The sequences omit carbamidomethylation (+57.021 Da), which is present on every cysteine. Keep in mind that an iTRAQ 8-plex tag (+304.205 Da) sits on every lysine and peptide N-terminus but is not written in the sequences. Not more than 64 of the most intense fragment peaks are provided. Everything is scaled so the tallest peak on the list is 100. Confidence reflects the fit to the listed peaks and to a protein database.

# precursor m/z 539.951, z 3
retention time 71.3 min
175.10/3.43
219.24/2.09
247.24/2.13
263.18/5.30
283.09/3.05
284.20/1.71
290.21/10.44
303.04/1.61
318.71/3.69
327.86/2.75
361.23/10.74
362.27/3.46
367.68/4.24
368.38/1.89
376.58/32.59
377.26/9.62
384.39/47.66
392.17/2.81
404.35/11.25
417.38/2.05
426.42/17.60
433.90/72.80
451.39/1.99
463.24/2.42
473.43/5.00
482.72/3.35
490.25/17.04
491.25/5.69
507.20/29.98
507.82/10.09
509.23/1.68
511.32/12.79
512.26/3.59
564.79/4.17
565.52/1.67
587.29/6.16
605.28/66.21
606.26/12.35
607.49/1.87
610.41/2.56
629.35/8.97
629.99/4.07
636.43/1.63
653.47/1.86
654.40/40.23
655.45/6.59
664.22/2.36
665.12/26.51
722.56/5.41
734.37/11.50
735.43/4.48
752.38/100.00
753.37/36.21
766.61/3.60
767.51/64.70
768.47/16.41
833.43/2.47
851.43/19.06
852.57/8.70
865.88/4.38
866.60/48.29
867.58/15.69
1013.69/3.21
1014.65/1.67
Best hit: VSYLVFDEADR - 99%
Formula: C66[13C]7H112N17[15N]O23
Share of listed intensity explained: 88%
Order not shown by the fragments: S2-Y3
Assigned peaks:
y1 175.10
y2 290.21
y3 361.23
y3 13C 362.27
y6-H2O++ 367.68
y6++ 376.58
b4++ 384.39
b1 404.35
y7-H2O++ 417.38
y7++ 426.42
b5++ 433.90
y8++ 482.72
y4 490.25
b6++ 507.20
y5-H2O 587.29
y5 605.28
y5 13C 606.26
b8++ 629.35
b3 654.40
b3 13C 655.45
b9++ 665.12
b10++ 722.56
y6-H2O 734.37
y6-H2O 13C 735.43
y6 752.38
y6 13C 753.37
b4 767.51
b4 13C 768.47
y7-H2O 833.43
y7 851.43
y7 13C 852.57
b5 866.60
b5 13C 867.58
b6 1013.69
b6 13C 1014.65

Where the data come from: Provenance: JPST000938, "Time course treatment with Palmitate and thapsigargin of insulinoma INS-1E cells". The material is from Rattus rattus. Sample conditions: material: INS-1E insulinoma cells; strain: INS-1E. Cleaved with trypsin. Setup: LTQ Orbitrap Velos, CID. Fragment masses are of low resolution, good to about 0.5 m/z.